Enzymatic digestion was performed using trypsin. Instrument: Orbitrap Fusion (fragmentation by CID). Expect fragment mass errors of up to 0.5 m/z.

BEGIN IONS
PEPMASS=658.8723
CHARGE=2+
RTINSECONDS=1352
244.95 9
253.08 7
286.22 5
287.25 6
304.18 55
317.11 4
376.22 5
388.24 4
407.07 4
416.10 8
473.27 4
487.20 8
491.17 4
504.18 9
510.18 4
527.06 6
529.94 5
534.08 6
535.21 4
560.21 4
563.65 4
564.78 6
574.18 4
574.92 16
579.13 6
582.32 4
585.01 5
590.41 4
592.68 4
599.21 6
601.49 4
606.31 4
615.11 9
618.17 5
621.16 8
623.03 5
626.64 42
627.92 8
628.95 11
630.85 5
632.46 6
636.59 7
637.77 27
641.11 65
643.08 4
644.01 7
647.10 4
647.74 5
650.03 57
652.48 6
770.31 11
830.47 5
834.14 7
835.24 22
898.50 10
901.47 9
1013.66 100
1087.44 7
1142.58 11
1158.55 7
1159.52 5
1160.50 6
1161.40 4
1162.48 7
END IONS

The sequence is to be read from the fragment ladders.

The 2+ precursor ion, m/z 658.8723, has neutral mass 1315.730 Da.

y series read C-terminus first; origin at water plus a proton (19.018):
y2 304.18: +285.16 = maybe E + R, or V + W; order not shown
y? 830.47: +526.29 = a gap, left open
y? 901.47: +71.00 = A
MH+ - last y ion: 415.27 = maybe W, or A + D, or E + G, or S + V, after taking off the terminal +229.16; order not shown

b series, read from the N-terminus, starting from a proton (1.007):
b1 317.11: +316.10 = S with the terminal +229.16
b3 487.20: +170.09 = maybe A + V, or G + L/I; order not shown
b5 770.31: +283.11 = maybe P + W; order not shown
b6 898.50: +128.19 = Q
b7 1013.66: +115.16 = D
b8 1142.58: +128.92 = E
MH+ minus water minus the last b ion: 156.15 = R

The complement of y 901.47 lies 99.16 from b 317.11: V

Sequence with mass gaps: [+229.1629]-SVA[gap 283.11]QDER.

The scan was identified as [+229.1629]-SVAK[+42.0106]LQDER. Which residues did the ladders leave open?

Gap 283.11 -> K[+42.0106]L (283.190)
The whole peptide comes to 1315.730 Da, against 1315.730 measured.

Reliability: 98%
Fragment assignments: 304.18 [y2], 317.11 [b1], 388.24 [a2], 487.20 [b3], 650.03 [precursor-H2O++], 770.31 [b5], 830.47 [y6], 898.50 [b6], 901.47 [y7], 1013.66 [b7], 1142.58 [b8]